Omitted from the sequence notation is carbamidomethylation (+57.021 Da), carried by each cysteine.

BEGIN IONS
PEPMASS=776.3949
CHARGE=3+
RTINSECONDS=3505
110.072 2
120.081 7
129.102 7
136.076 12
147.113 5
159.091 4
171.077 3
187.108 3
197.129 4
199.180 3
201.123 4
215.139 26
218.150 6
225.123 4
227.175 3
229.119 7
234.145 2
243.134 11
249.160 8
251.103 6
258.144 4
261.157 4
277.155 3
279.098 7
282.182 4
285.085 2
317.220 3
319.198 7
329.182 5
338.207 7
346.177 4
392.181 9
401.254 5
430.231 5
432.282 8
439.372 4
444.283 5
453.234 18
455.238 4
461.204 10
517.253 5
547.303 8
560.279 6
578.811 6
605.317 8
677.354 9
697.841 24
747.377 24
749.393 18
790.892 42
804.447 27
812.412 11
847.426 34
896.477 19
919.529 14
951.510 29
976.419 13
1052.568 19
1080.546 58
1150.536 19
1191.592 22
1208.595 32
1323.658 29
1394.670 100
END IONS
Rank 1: ELLDYLSVADQEFKEDLTAK [0.99]
PTMs: none; Calculated monoisotopic mass: 2326.1580 Da; Precursor mass error: +2.1 ppm; Share of listed intensity explained: 74%; From protein: Clathrin/coatomer adaptor adaptin-like N-terminal domain-containing protein (PPAR00522_LOCUS20366, A0A7S0VI03)
Matched peaks: 1394.67 -> y(12); 1080.55 -> y(9); 790.89 -> y(14) 2+; 847.43 -> y(15) 2+; 1208.60 -> y(10); 951.51 -> y(8); 1323.66 -> y(11); 804.45 -> y(7); 215.14 -> a(2); 697.84 -> y(12) 2+; 747.38 -> y(13) 2+; 1191.59 -> y(10)-NH3; 453.23 -> b(4)-H2O; 136.08 -> imm. Y; 243.13 -> b(2); 392.18 -> int LDY; 249.16 -> int YL-CO; 547.30 -> y(5); 432.28 -> y(4); 129.10 -> y(1)-H2O; 319.20 -> y(3); 229.12 -> int LD; 338.21 -> b(3)-H2O; 120.08 -> imm. F; 279.10 -> int DY; 251.10 -> int DY-CO; 218.15 -> y(2); 147.11 -> y(1); 258.14 -> int KE; 201.12 -> y(2)-NH3; 225.12 -> b(2)-H2O; 277.16 -> int YL; 187.11 -> int SV; 227.18 -> int LL; 199.18 -> int LL-CO

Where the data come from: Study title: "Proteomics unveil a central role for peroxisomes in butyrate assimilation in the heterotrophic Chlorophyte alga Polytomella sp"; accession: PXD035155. The sample is from Polytomella sp. SAG 198.80. The sample: strain: SAG 198.80; material: cells; medium: HBP medium with butyrate (1 gC/L); time: exponential growth phase. Peptides were produced with trypsin as the protease. MS used: Q Exactive HF.